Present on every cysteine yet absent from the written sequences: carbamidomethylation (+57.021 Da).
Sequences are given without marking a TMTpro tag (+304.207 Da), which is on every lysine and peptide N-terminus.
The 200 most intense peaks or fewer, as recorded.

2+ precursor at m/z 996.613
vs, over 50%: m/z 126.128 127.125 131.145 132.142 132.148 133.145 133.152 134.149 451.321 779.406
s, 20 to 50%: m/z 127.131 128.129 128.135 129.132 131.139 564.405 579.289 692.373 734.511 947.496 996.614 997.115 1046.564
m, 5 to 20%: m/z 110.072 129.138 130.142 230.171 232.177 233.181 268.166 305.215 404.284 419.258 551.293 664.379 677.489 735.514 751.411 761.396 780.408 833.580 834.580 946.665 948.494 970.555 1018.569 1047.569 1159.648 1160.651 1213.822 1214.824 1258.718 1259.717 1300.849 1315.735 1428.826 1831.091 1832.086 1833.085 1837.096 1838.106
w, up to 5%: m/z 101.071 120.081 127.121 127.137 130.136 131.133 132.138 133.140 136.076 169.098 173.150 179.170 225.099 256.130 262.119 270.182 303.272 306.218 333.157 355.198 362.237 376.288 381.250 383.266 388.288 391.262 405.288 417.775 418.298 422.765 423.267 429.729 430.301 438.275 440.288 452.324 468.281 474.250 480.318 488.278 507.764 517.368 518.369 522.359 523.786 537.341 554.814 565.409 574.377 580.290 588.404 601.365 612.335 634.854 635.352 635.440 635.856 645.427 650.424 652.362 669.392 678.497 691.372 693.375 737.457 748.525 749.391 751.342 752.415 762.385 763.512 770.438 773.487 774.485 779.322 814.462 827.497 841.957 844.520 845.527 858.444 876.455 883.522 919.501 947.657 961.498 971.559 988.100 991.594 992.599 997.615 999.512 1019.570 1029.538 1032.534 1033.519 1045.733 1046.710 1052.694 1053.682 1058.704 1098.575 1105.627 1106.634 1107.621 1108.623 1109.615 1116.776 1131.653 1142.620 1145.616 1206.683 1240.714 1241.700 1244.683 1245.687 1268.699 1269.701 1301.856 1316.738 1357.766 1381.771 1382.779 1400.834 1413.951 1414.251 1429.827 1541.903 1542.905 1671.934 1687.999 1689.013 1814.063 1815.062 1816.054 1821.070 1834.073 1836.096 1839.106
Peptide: NCLSPAVIVGLLK (prob. 99%)
Modifications: only the fixed ones
Chemical formula: C78[13C]14H160N18[15N]4O23S
Protein: D-3-phosphoglycerate dehydrogenase (PHGDH, O43175)
Residues: 368-380
Measured neutral mass: 1991.211 Da
Order taken from the database: none
Ions assigned: 126.128 [tag reporter], 127.121 [tag reporter], 127.125 [tag reporter], 127.131 [tag reporter], 127.137 [tag reporter], 128.129 [tag reporter], 128.135 [tag reporter], 129.132 [tag reporter], 129.138 [tag reporter], 130.136 [tag reporter], 130.142 [tag reporter], 131.133 [tag reporter], 131.139 [tag reporter], 131.145 [tag reporter], 132.138 [tag reporter], 132.142 [tag reporter], 132.148 [tag reporter], 133.140 [tag reporter], 133.145 [tag reporter], 133.152 [tag reporter], 134.149 [tag reporter], 169.098 [int PA], 256.130 [int SPA], 268.166 [int PAV], 270.182 [int IVG], 305.215 [whole tag], 306.218 [whole tag M+1], 355.198 [int SPAV], 381.250 [int PAVI], 383.266 [int AVIV], 391.262 [a1], 419.258 [b1], 451.321 [y1], 452.324 [y1 M+1], 480.318 [int PAVIV], 537.341 [int PAVIVG], 551.293 [a2], 564.405 [y2], 565.409 [y2 M+1], 579.289 [b2], 580.290 [b2 M+1], 664.379 [a3], 677.489 [y3], 678.497 [y3 M+1], 692.373 [b3], 693.375 [b3 M+1], 734.511 [y4], 735.514 [y4 M+1], 751.411 [a4], 752.415 [a4 M+1], 761.396 [b4-H2O], 762.385 [b4-NH3], 779.406 [b4], 780.408 [b4 M+1], 833.580 [y5], 834.580 [y5 M+1], 858.444 [b5-H2O], 876.455 [b5], 919.501 [a6], 946.665 [y6], 947.496 [b6], 948.494 [b6 M+1], 988.100 [parent-NH3^2], 996.614 [parent^2], 997.115 [parent^2 M+1], 997.615 [parent^2 M+2], 1018.569 [a7], 1019.570 [a7 M+1], 1029.538 [b7-NH3], 1045.733 [y7], 1046.564 [b7], 1047.569 [b7 M+1], 1116.776 [y8], 1131.653 [a8], 1142.620 [b8-NH3], 1159.648 [b8], 1160.651 [b8 M+1], 1213.822 [y9], 1214.824 [y9 M+1], 1240.714 [b9-H2O], 1241.700 [b9-NH3], 1258.718 [b9], 1259.717 [b9 M+1], 1300.849 [y10], 1301.856 [y10 M+1], 1315.735 [b10], 1316.738 [b10 M+1], 1400.834 [a11], 1413.951 [y11], 1428.826 [b11], 1429.827 [b11 M+1], 1541.903 [b12], 1542.905 [b12 M+1]

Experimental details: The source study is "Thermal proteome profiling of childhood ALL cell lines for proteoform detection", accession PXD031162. Derived from Homo sapiens. Digest: trypsin. Data were collected with HCD fragmentation on Q Exactive HF.